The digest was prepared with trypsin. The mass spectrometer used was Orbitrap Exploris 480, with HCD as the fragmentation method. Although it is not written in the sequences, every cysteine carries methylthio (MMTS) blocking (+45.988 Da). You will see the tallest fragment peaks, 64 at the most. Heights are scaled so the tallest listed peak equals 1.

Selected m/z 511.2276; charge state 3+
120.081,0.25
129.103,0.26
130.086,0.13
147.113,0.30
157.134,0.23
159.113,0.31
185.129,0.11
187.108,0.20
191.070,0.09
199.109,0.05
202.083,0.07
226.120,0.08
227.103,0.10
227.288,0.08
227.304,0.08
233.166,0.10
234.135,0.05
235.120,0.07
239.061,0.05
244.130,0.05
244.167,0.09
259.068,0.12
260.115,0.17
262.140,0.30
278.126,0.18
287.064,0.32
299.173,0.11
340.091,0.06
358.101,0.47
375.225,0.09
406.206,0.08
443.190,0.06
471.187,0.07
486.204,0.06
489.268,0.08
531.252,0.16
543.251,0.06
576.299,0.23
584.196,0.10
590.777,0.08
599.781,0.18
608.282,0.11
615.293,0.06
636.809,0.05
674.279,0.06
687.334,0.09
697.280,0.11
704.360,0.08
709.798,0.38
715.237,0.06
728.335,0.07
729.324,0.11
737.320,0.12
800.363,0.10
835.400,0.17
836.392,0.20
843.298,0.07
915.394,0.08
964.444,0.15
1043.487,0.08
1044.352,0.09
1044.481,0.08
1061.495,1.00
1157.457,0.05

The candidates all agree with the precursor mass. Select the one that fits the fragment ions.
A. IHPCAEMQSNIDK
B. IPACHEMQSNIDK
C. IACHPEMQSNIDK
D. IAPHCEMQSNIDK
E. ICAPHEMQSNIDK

The answer is C, IACHPEMQSNIDK.

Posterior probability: 99%
Annotated peaks: y1-18 at 129.103; y1-17 at 130.086; y1 at 147.113; a2 at 157.134; b2 at 185.129; int(PE-28) at 199.109; int(SN) at 202.083; int(PE) at 227.103; int(HP) at 235.120; y2-18 at 244.130; int(CH-28) at 259.068; y2 at 262.140; int(CH) at 287.064; int(ACH) at 358.101; y3 at 375.225; a4 at 443.190; b4 at 471.187; int(PEMQ) at 486.204; y4 at 489.268; y9(2+) at 531.252; y5 at 576.299; y10-18(2+) at 590.777; y10(2+) at 599.781; y11(2+) at 674.279; y6-17 at 687.334; b6 at 697.280; y6 at 704.360; y12(2+) at 709.798; y7 at 835.400; y8 at 964.444; y9-18 at 1043.487; y9 at 1061.495; b10 at 1157.457